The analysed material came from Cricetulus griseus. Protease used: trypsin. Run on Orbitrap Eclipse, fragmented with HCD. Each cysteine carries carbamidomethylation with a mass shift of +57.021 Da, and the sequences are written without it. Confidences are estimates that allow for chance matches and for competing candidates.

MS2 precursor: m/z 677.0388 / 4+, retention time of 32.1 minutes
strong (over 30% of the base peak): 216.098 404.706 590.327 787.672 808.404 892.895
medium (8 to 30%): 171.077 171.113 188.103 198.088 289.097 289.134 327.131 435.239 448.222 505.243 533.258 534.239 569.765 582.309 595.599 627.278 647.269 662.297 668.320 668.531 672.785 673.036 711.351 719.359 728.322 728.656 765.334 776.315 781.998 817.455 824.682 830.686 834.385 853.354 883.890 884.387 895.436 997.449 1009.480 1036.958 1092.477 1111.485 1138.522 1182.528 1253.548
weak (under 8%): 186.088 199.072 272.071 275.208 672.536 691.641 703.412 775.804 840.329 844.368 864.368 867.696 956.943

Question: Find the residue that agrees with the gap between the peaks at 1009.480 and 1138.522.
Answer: Observed difference: 129.042. Matching residue: glutamate (E). Residue mass: 129.043.

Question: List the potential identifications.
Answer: {"NTECQCKPGTFEDENSPEFCKK": "high, 99%"}

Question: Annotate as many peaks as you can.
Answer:
- a2+, 188.103
- b2-H2O+, 198.088
- b2-NH3+, 199.072
- b2+, 216.098
- y2+, 275.208
- int CQ, 289.097
- int CK, 289.134
- b3-H2O+, 327.131
- y6++, 404.706
- y3+, 435.239
- y7++, 448.222
- y8++, 505.243
- y9++, 569.765
- y4+, 582.309
- y15+++, 595.599
- y10++, 627.278
- int PGTFED, 647.269
- int PEFCK, 662.297
- p-H2O++++, 672.536
- p-NH3++++, 672.785
- p-NH3++++ iso1, 673.036
- y17+++, 691.641
- y5+, 711.351
- y12++, 765.334
- b13-NH3++, 775.804
- y19+++, 787.672
- y6+, 808.404
- y20+++, 830.686
- b14-NH3++, 840.329
- y14++, 844.368
- y21+++, 864.368
- y15-H2O++, 883.890
- y15-NH3++, 884.387
- y15++, 892.895
- y7+, 895.436
- y16++, 956.943
- y8+, 1009.480
- y17++, 1036.958
- y18-NH3++, 1092.477
- y9+, 1138.522
- y10+, 1253.548
Likely co-fragmented peptide: AVANYDSVEAGEK, charge 2, m/z 676.82; its peaks: b2+ 171.113, y5+ 533.258, y7+ 719.359, y8+ 834.385, y9+ 997.449, y11+ 1182.528